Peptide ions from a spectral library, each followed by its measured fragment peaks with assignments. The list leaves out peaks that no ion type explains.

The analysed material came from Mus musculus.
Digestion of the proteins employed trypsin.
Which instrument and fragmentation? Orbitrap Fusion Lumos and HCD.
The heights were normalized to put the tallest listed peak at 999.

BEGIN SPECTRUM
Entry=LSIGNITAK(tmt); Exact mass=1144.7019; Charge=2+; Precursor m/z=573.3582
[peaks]
> 171.113 24 [internal IG]
> 172.072 40 [internal GN]
> 173.129 113 [a(2)]
> 183.113 81 [b(2)-H2O]
> 200.140 45 [internal NI-CO]
> 201.124 123 [b(2)]
> 215.139 14 [internal IT]
> 228.134 13 [internal NI]
> 230.170 136 [cleaved tag]
> 240.134 33 [internal SIG-H2O]
> 258.145 31 [internal SIG]
> 285.156 111 [internal IGN]
> 296.197 39 [b(3)-H2O]
> 353.219 31 [b(4)-H2O]
> 371.229 16 [b(4)]
> 372.188 37 [internal SIGN]
> 376.276 337 [y(1)]
> 398.240 17 [internal IGNI]
> 447.313 418 [y(2)]
> 457.277 14 [a(5)]
> 467.262 16 [b(5)-H2O]
> 468.246 44 [b(5)-NH3]
> 485.272 31 [b(5)]
> 530.351 39 [y(3)-H2O]
> 548.361 999 [y(3)]
> 643.435 23 [y(4)-H2O]
> 661.445 216 [y(4)]
> 757.482 16 [y(5)-H2O]
> 758.462 25 [y(5)-NH3]
> 775.488 110 [y(5)]
> 814.499 16 [y(6)-H2O]
> 815.483 65 [y(6)-NH3]
> 832.509 354 [y(6)]
> 945.594 24 [y(7)]
END SPECTRUM
Certainty: 99%

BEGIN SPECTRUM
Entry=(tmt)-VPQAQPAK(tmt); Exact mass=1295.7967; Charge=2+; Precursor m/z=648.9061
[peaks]
> 198.123 28 [internal PQ-CO]
> 200.103 29 [internal QA]
> 226.119 149 [internal PQ]
> 230.170 891 [cleaved tag]
> 297.156 122 [internal PQA]
> 301.244 586 [a(1)]
> 329.239 636 [b(1)]
> 376.276 227 [y(1)]
> 425.214 106 [internal PQAQ]
> 426.290 26 [b(2)]
> 447.313 62 [y(2)]
> 484.790 57 [y(7)++]
> 526.356 33 [a(3)]
> 544.366 920 [y(3)]
> 554.350 60 [b(3)]
> 593.305 21 [internal PQAQPA]
> 597.392 32 [a(4)]
> 625.386 64 [b(4)]
> 639.900 17 [prec-H2O++]
> 640.393 20 [prec-NH3++]
> 654.413 35 [y(4)-H2O]
> 655.398 99 [y(4)-NH3]
> 672.424 108 [y(4)]
> 725.452 37 [a(5)]
> 743.461 229 [y(5)]
> 753.446 130 [b(5)]
> 854.494 25 [y(6)-NH3]
> 871.519 67 [y(6)]
> 951.547 56 [y(7)-NH3]
> 968.572 999 [y(7)]
END SPECTRUM
Certainty: 99%

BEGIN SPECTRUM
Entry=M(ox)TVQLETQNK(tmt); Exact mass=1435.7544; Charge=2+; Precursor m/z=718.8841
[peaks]
> 185.092 118 [b(2)-CH4SO]
> 212.103 59 [internal TQ-H2O]
> 221.095 156 [a(2)]
> 228.134 182 [internal VQ]
> 230.113 49 [internal TQ]
> 230.170 741 [cleaved tag]
> 231.080 157 [b(2)-H2O]
> 249.090 629 [b(2)]
> 284.160 100 [b(3)-CH4SO]
> 330.148 188 [b(3)-H2O]
> 348.159 322 [b(3)]
> 376.276 618 [y(1)]
> 412.218 49 [b(4)-CH4SO]
> 458.207 59 [b(4)-H2O]
> 473.293 52 [y(2)-NH3]
> 476.218 135 [b(4)]
> 490.319 593 [y(2)]
> 601.351 209 [y(3)-NH3]
> 618.378 527 [y(3)]
> 701.415 109 [y(4)-H2O]
> 830.458 189 [y(5)-H2O]
> 831.443 96 [y(5)-NH3]
> 848.468 999 [y(5)]
> 943.541 81 [y(6)-H2O]
> 944.527 84 [y(6)-NH3]
> 961.552 765 [y(6)]
> 1071.600 115 [y(7)-H2O]
> 1072.583 363 [y(7)-NH3]
> 1089.611 542 [y(7)]
> 1188.679 70 [y(8)]
END SPECTRUM
Certainty: 99%

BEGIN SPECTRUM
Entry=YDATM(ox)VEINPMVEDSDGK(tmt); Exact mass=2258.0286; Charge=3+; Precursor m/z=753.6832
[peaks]
> 136.076 131 [immonium Y]
> 201.106 121 [internal PM-CO]
> 201.123 71 [internal VE-CO]
> 212.103 46 [internal NP]
> 219.116 47 [internal M(ox)V-CO]
> 228.134 73 [internal IN]
> 229.100 220 [internal PM]
> 229.118 67 [internal VE]
> 230.170 454 [cleaved tag]
> 247.111 49 [internal M(ox)V]
> 249.091 60 [internal TM(ox)]
> 251.103 61 [a(2)]
> 279.098 114 [b(2)]
> 320.128 46 [internal ATM(ox)]
> 328.169 66 [internal PMV]
> 348.158 60 [internal TM(ox)V]
> 376.153 71 [internal M(ox)VE]
> 376.276 410 [y(1)]
> 419.195 48 [internal ATM(ox)V]
> 433.297 999 [y(2)]
> 435.155 59 [internal DATM(ox)]
> 530.314 49 [y(3)-H2O]
> 534.223 61 [b(5)-CH4SO]
> 548.324 354 [y(3)]
> 580.207 98 [b(5)-H2O]
> 598.218 91 [b(5)]
> 617.346 49 [y(4)-H2O]
> 633.287 59 [b(6)-CH4SO]
> 635.356 534 [y(4)]
> 669.290 52 [a(6)]
> 679.275 67 [b(6)-H2O]
> 697.286 128 [b(6)]
> 732.373 70 [y(5)-H2O]
> 750.383 440 [y(5)]
> 762.331 49 [b(7)-CH4SO]
> 808.317 122 [b(7)-H2O]
> 826.328 280 [b(7)]
> 861.415 171 [y(6)-H2O]
> 879.425 626 [y(6)]
> 921.398 61 [b(8)-H2O]
> 939.412 119 [b(8)]
> 960.482 80 [y(7)-H2O]
> 978.493 388 [y(7)]
> 1035.446 67 [b(9)-H2O]
> 1036.428 70 [b(9)-NH3]
> 1053.454 262 [b(9)]
> 1109.532 48 [y(8)]
> 1206.586 74 [y(9)]
END SPECTRUM
Certainty: 99%

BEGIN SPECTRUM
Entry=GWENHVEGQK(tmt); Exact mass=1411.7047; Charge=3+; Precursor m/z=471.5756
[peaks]
> 159.092 181 [immonium W]
> 209.140 159 [internal HV-CO]
> 216.113 756 [a(2)]
> 224.114 39 [internal NH-CO]
> 226.098 30 [b(2)-H2O]
> 230.170 344 [cleaved tag]
> 237.135 117 [internal HV]
> 244.108 278 [b(2)]
> 244.158 32 [y(2)-NH3++]
> 252.109 188 [internal NH]
> 351.178 51 [internal NHV]
> 363.142 390 [internal ENH-H2O]
> 376.276 773 [y(1)]
> 381.152 520 [internal ENH]
> 463.767 96 [y(6)++]
> 480.221 94 [internal ENHV]
> 487.308 126 [y(2)-NH3]
> 504.335 136 [y(2)]
> 544.329 118 [y(3)-NH3]
> 561.356 661 [y(3)]
> 576.797 29 [y(8)-NH3++]
> 596.257 36 [a(5)]
> 624.253 50 [b(5)]
> 672.388 233 [y(4)-H2O]
> 673.373 99 [y(4)-NH3]
> 690.398 999 [y(4)]
> 772.441 55 [y(5)-NH3]
> 789.467 504 [y(5)]
END SPECTRUM
Certainty: 99%

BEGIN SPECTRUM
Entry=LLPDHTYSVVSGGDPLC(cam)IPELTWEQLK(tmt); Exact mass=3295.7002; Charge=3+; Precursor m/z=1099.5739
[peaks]
> 136.075 60 [immonium Y]
> 159.092 42 [immonium W]
> 183.149 157 [internal LP-CO]
> 199.108 63 [internal PE-CO]
> 199.180 55 [a(2)]
> 211.144 90 [internal LP]
> 227.102 245 [internal PE]
> 230.170 218 [cleaved tag]
> 317.109 88 [internal SGGD]
> 340.186 132 [internal IPE]
> 350.146 51 [internal PDH]
> 371.175 160 [internal PLC(cam)]
> 376.276 395 [y(1)]
> 441.234 44 [internal PELT]
> 451.193 43 [internal PDHT]
> 484.259 50 [internal PLC(cam)I]
> 489.360 220 [y(2)]
> 600.392 90 [y(3)-NH3]
> 614.256 56 [internal PDHTY]
> 617.418 302 [y(3)]
> 677.362 81 [b(6)]
> 701.288 50 [internal PDHTYS]
> 746.461 304 [y(4)]
> 822.414 49 [b(7)-H2O]
> 840.424 61 [b(7)]
> 909.447 60 [b(8)-H2O]
> 927.455 79 [b(8)]
> 932.540 336 [y(5)]
> 1008.515 148 [b(9)-H2O]
> 1026.526 177 [b(9)]
> 1033.588 313 [y(6)]
> 1125.595 195 [b(10)]
> 1146.672 153 [y(7)]
> 1194.619 47 [b(11)-H2O]
> 1212.627 50 [b(11)]
> 1275.714 80 [y(8)]
> 1326.671 57 [b(13)]
> 1354.755 85 [y(9)-H2O]
> 1372.767 999 [y(9)]
> 1423.688 74 [b(14)-H2O]
> 1441.694 366 [b(14)]
> 1485.854 60 [y(10)]
END SPECTRUM
Certainty: 99%